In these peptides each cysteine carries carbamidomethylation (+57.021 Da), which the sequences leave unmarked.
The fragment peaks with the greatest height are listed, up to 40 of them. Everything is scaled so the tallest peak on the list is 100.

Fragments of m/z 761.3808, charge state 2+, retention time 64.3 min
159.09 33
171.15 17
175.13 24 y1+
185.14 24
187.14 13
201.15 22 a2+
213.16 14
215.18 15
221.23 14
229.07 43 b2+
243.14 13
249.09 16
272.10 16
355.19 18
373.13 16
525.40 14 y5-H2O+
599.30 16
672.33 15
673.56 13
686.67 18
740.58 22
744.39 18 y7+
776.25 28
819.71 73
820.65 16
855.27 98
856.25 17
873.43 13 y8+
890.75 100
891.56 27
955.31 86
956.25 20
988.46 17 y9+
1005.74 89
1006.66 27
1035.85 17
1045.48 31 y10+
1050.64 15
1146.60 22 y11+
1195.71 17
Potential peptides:
1. VEFTGDENSIAALR [99%]
Elemental formula: C65H104N18O24
Share of listed intensity explained: 18%
Backbone bonds with an ion: 7 of 13
Species: Mycolicibacterium smegmatis
Neutral mass: 1520.747 Da
Stretches of unproven order: V1-E2, N8-L13

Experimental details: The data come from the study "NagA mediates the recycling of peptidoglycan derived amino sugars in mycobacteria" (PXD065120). Species sampled: Mycolicibacterium smegmatis. The sample: material: whole cells; medium: Middlebrook 7H9; time: mid-exponential phase (OD600 0.8); genotype: nagA deletion mutant. The digesting enzyme was trypsin. The instrument in this experiment was Orbitrap Fusion. Fragment m/z values are accurate only to about 0.5.